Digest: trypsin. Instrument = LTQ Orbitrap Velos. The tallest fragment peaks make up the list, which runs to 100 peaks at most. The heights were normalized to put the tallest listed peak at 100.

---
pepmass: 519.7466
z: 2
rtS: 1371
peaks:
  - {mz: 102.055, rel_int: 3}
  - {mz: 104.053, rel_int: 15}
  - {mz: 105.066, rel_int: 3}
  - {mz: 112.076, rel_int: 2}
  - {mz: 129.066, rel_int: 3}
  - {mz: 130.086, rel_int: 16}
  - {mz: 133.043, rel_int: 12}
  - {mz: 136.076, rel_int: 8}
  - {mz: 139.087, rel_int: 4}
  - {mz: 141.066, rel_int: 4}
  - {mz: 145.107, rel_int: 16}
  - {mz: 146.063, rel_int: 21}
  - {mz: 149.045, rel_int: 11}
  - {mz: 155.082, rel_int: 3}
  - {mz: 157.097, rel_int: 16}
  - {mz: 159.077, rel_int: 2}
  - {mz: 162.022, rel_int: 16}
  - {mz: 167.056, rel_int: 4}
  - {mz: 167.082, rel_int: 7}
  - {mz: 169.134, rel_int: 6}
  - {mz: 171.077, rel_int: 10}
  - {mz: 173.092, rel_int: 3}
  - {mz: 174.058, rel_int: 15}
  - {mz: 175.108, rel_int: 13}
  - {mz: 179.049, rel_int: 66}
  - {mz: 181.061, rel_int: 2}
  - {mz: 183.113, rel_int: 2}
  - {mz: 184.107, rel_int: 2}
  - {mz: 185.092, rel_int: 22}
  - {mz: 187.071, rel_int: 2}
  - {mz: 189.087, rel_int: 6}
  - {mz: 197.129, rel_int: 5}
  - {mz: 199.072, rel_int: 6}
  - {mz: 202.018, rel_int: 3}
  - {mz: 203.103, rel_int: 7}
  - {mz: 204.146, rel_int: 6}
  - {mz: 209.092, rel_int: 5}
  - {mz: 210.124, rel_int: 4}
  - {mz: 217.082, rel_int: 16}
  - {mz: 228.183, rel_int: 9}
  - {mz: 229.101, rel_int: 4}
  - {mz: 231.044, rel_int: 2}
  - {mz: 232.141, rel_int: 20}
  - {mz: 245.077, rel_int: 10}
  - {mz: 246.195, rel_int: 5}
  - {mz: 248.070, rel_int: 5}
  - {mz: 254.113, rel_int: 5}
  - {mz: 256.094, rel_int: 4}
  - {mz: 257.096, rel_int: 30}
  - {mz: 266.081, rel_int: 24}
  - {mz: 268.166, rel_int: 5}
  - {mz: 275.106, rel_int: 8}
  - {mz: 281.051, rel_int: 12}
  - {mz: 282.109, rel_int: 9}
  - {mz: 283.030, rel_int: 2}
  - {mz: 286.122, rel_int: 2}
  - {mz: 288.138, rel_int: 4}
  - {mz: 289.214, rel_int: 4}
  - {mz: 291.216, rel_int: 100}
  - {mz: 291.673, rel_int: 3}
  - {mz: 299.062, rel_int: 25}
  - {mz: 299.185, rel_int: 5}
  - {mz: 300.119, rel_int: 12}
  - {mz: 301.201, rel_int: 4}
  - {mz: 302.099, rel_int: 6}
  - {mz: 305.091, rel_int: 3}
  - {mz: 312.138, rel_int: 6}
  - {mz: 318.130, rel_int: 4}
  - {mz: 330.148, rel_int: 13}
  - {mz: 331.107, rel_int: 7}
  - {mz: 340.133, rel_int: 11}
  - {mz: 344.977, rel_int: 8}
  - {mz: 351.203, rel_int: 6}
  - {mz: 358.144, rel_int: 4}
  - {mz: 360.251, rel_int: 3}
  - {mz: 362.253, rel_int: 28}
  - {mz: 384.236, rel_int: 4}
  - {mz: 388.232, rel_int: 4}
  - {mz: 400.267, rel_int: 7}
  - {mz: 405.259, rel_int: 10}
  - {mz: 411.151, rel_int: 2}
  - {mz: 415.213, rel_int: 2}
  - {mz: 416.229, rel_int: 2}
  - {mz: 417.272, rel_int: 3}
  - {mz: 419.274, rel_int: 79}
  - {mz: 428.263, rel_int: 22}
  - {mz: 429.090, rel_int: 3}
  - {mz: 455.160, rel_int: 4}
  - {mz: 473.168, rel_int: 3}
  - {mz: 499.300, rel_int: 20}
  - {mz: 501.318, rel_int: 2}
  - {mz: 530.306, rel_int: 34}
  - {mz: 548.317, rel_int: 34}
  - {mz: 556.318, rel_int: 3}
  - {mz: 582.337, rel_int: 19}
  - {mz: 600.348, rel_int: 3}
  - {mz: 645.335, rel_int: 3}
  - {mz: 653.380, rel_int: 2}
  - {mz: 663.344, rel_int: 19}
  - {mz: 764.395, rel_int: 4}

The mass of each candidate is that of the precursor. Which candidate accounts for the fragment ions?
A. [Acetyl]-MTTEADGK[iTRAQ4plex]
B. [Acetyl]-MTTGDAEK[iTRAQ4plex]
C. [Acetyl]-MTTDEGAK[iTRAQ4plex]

Selected: C, [Acetyl]-MTTDEGAK[iTRAQ4plex]. The b and y ion matches total 5 for A, 5 for B and 8 for C.

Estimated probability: 0.99
Peaks accounted for: 291.216 (y1), 419.274 (y3), 530.306 (y4-18), 548.317 (y4), 257.096 (b2-18), 362.253 (y2), 146.063 (a1), 663.344 (y5), 174.058 (b1), 104.053 (imm. M), 300.119 (int TTD-18), 275.106 (b2), 302.099 (int DEG), 764.395 (y6), 358.144 (b3-18), 318.130 (int TTD), 473.168 (b4-18), 645.335 (y5-18), 102.055 (imm. E)